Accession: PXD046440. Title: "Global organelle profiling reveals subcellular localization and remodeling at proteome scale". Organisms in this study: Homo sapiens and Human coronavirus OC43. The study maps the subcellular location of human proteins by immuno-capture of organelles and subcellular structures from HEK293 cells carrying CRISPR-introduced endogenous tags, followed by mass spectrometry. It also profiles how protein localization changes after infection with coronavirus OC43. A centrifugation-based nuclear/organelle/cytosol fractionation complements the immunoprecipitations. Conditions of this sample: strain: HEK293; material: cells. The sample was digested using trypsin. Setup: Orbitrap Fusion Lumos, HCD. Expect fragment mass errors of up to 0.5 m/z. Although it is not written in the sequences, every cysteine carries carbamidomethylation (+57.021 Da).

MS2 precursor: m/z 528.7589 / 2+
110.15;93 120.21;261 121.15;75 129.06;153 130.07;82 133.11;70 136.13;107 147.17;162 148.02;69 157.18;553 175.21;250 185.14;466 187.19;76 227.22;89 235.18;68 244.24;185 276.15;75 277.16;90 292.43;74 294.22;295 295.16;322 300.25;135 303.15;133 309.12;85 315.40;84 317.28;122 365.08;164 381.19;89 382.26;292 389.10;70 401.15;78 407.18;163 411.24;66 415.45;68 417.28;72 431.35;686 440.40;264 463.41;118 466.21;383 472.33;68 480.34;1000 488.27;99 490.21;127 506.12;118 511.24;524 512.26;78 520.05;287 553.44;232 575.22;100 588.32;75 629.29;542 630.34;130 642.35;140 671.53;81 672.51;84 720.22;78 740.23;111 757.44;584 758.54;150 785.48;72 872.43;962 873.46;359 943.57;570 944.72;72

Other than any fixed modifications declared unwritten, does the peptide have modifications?
No modifications to list.

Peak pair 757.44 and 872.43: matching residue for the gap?
The gap amounts to 114.99; the matching residue is aspartate (D) at residue mass 115.03.

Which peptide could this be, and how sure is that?
LADQYYQR, 99%

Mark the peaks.
Y immonium 136.13; a2 157.18; y1 175.21; b2 185.14; b3 300.25; y2 303.15; y4²⁺ 315.40; b4-NH3 411.24; y3 466.21; y7²⁺ 472.33; p-H2O²⁺ 520.05; y4 629.29; y4 M+1 630.34; y5 757.44; y5 M+1 758.54; y6 872.43; y6 M+1 873.46; y7 943.57; y7 M+1 944.72

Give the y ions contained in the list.
y1, y2, y3, y4, y5, y6 and y7.

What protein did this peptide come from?
Centrosomal protein POC5 (POC5, Q8NA72, Homo sapiens), residues 271 to 278.